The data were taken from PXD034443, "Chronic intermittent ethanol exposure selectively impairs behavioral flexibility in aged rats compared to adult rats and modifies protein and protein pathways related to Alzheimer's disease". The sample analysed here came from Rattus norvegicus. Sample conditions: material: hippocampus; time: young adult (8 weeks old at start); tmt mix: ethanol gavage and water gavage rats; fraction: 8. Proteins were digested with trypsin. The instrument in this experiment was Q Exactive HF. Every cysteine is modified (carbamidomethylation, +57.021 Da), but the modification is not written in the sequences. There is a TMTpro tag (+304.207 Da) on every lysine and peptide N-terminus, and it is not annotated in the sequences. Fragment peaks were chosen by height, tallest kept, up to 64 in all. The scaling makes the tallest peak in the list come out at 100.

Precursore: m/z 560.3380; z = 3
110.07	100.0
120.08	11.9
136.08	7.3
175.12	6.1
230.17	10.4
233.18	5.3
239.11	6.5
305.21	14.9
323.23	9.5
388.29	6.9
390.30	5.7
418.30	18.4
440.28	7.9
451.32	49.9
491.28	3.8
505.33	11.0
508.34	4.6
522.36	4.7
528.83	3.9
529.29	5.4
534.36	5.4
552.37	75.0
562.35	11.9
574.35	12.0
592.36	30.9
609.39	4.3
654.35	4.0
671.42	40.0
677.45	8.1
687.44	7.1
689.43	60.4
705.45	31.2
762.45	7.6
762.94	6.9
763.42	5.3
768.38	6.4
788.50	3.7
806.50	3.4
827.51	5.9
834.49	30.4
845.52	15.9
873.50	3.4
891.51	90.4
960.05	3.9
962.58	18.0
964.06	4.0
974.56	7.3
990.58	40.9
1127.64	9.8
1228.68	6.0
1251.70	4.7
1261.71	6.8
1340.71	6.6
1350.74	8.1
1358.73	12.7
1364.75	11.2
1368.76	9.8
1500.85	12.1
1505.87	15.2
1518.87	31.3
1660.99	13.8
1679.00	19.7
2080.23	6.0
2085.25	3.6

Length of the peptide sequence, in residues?
Residues: 10.

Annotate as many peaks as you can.
* 451.32 = y1
* 552.37 = y2
* 689.43 = y3
* 788.50 = y4
* 845.52 = y5
* 974.56 = y6
* 1261.71 = y9
* 418.30 = b1
* 505.33 = b2
* 592.36 = b3
* 705.45 = b4
* 834.49 = b5
* 891.51 = b6
* 990.58 = b7
* 1127.64 = b8
* 1228.68 = b9
* 534.36 = y2-H2O
* 671.42 = y3-H2O
* 827.51 = y5-H2O
* 574.35 = b3-H2O
* 687.44 = b4-H2O
* 873.50 = b6-H2O
* 390.30 = a1
* 677.45 = a4
* 806.50 = a5
* 962.58 = a7
* 1679.00 = p
* 239.11 = int HT
* 110.07 = immonium H
* 305.21 = tag ion

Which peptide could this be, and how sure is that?
* LSSLEGVHTK (99%)

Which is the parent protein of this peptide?
Nischarin (Nisch, Q4G017), residues 345 to 354.